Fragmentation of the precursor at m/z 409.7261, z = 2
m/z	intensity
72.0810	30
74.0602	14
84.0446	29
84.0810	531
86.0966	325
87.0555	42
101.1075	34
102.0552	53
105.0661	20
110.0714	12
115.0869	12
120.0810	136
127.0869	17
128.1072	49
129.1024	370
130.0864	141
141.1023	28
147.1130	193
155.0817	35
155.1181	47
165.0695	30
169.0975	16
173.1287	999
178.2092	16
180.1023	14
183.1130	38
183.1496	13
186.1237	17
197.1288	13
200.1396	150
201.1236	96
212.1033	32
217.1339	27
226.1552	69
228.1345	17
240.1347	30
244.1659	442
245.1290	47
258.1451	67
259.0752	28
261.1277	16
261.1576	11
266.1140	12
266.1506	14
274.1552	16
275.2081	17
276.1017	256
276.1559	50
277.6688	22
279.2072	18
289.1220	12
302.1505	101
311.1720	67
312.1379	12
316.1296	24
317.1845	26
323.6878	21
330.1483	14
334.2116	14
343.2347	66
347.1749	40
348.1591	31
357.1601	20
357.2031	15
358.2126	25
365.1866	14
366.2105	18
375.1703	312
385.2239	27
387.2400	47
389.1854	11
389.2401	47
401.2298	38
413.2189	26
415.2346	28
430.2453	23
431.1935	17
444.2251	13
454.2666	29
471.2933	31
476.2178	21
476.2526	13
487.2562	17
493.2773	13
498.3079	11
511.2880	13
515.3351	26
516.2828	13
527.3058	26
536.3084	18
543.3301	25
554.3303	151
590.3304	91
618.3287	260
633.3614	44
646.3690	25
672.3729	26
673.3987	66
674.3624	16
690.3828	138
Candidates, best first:
  SIM(+15.99)QVPK (very strong, 99%)
Modifications: oxidation on M3 | Calculated mass: 817.4368 Da | Precursor mass error: +1.1 ppm | Cleavages seen: 6 of 6 | Neutral mass: 817.438 Da | Order not fixed by the main ion series: none
Annotation:
72.0810,imm. V
84.0446,imm. Q-NH3
84.0810,imm. K-NH3
86.0966,imm. L/I
101.1075,imm. K
129.1024,y1-H2O
130.0864,y1-NH3
147.1130,y1
173.1287,a2
183.1130,b2-H2O
201.1236,b2
226.1552,y2-H2O
244.1659,y2
330.1483,b3-H2O
334.2116,y6-CH4SO²⁺
343.2347,y3
348.1591,b3
366.2105,y6²⁺
375.1703,internal M(+15.99)QV
389.1854,internal IM(+15.99)Q
454.2666,y4-NH3
471.2933,y4
476.2178,b4
511.2880,b5-CH4SO
554.3303,y5-CH4SO
618.3287,y5

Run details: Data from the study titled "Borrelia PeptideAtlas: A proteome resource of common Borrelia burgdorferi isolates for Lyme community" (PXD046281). Species of origin: Borreliella burgdorferi. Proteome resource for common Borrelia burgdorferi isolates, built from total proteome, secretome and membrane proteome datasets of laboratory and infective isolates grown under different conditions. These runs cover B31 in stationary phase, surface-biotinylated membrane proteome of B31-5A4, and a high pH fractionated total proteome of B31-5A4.